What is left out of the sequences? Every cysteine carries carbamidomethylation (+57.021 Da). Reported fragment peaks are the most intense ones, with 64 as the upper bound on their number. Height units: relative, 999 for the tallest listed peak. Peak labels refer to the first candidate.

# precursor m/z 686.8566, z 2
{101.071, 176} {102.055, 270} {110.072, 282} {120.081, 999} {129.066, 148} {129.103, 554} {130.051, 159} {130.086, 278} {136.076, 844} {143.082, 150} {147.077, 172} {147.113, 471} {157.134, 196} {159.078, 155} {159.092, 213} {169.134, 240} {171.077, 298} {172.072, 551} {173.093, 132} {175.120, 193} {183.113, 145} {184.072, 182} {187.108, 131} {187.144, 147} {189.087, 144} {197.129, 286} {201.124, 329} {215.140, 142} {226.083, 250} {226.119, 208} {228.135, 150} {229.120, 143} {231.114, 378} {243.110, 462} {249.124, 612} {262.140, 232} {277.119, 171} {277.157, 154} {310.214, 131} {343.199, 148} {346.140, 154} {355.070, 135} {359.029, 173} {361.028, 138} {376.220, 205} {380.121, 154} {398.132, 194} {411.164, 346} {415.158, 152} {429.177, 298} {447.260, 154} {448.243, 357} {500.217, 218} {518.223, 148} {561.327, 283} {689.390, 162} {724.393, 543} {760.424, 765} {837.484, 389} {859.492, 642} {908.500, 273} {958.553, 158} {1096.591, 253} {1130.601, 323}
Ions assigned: {"y1": 147.113, "y4": 376.220, "y5": 447.260, "y7": 689.390, "y8": 760.424, "y9": 859.492, "y10": 958.553, "y12": 1130.601, "b2": 172.072, "b3": 243.110, "b5": 415.158, "y1-H2O": 129.103, "y1-NH3": 130.086, "y2-NH3": 201.124, "b3-NH3": 226.083, "b5-NH3": 398.132, "LASA internal": 343.199, "imm. E": 102.055}
Assignment: NGAGDVVAELASAAK (prob. 0.99)
Chemical formula: C57H97N17O22
Cleavages seen: 9 of 14
Measured neutral mass: 1371.699 Da
Order not shown by the fragments: N1-G2, G4-D5, E9-L10, S12-A14

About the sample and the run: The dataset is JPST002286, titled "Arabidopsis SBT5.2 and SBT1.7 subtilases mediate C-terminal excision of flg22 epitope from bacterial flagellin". The sample: organism: Arabidopsis thaliana; strain: Columbia; material: submerged culture medium; genotype: wild type; medium: B5 liquid medium with 1% sucrose; extract: Lys-C/trypsin digest. The digesting enzyme was trypsin. Spectra were acquired by HCD fragmentation; the instrument was Q Exactive.